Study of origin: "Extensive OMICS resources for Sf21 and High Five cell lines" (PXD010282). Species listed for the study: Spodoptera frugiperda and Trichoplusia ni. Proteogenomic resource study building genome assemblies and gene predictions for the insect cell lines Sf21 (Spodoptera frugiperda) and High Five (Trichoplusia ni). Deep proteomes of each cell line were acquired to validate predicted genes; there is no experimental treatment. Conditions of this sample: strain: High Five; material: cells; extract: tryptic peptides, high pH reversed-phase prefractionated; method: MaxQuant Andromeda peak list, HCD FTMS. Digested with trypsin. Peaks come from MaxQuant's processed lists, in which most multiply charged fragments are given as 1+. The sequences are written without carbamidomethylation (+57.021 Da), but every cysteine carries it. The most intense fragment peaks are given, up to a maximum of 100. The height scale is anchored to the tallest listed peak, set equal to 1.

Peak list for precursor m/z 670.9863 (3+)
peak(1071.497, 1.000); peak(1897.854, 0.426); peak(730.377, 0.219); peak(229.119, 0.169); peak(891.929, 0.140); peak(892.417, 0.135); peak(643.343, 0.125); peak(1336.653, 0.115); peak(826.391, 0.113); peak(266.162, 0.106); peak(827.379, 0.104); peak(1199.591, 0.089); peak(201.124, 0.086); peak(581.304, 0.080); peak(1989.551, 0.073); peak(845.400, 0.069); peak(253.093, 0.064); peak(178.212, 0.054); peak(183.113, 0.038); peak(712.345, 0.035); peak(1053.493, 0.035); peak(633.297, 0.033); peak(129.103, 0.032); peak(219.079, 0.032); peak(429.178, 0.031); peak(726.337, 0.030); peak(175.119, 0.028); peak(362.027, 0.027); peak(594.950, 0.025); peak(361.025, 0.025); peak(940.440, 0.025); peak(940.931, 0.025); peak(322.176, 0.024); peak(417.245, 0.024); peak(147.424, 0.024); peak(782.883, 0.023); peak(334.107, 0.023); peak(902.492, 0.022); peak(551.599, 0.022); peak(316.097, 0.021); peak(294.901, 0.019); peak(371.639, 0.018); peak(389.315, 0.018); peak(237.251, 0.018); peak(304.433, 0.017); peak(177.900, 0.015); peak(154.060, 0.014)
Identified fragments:
ion	m/z
y1 +R	175.119
y3 +LE	417.245
y5 +PE	643.343
y5 2+	322.176
y6 +S	730.377
y7 +D	845.400
y9 +PE	1071.497
y10 +K	1199.591
y11 +H	1336.653
y12 2+ +D	726.337
y13 2+ +I	782.883
y14 2+ +S	826.391
y15 2+ +M	891.929
y15 3+	594.950
y16 +D	1897.854
b2 +ID	229.119
b8	940.440
y7-H2O	827.379
y9-H2O	1053.493
y16-NH3 2+	940.931
b4-H2O	429.178
a2	201.124
int MS	219.079
int DH	253.093
int HK	266.162
int DMS-H2O	316.097
int DMS	334.107
Ranking:
1. IDMSIDHKPEDSPELER (prob. 99%)
Calculated mass: 2009.9364 Da; Mass error: +0.3 ppm; Intensity explained: 82%; From protein: protein-serine/threonine phosphatase (LOC113505975, A0A7E5WWV2); Position in protein: 486-502; Species: Trichoplusia ni; Neutral mass: 2009.937 Da; Stretches of unproven order: P9-E10, P13-E14, L15-E16